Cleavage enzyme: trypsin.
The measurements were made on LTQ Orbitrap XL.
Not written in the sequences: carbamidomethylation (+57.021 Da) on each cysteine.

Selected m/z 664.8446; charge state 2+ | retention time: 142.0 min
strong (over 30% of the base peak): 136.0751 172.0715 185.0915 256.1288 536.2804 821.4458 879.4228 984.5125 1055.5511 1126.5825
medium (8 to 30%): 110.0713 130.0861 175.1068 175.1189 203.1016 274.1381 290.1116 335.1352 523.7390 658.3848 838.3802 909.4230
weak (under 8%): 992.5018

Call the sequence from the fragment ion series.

Taking the precursor at m/z 664.8446 with its charge of 2+, we get a neutral mass of 1327.675 Da.

y ions: C-terminus first, starting mass water plus a proton (19.018):
y1 175.1189: +156.1011 = R
y? 658.3848: +483.2659 = an unread stretch
y? 821.4458: +163.0610 = Y
y? 984.5125: +163.0667 = Y
y? 1055.5511: +71.0386 = A
y? 1126.5825: +71.0314 = A
Interval from the last y ion to the full peptide (MH+): 202.10 = possibly T + T

b series | from N-terminus | start H+ (1.007):
b2 203.1016: +202.0943 = possibly A + M, or T + T
b3 274.1381: +71.0365 = A

These steps get as far as [202.0943 Da]AAYY[483.2659 Da]R, leaving the gaps open.

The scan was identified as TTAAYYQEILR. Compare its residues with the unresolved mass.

- TT: calculated 202.095, observed 202.0943
- QEIL: calculated 483.269, observed 483.2659
Its calculated mass is 1327.677 Da, and the precursor gives 1327.675.

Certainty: 0.99
Annotation:
y1 175.1189
y5 658.3848
y6 821.4458
y7 984.5125
y8 1055.5511
y9 1126.5825
b2 203.1016
b3 274.1381
b2-H2O 185.0915
b3-H2O 256.1288
a2 175.1068
Y immonium 136.0751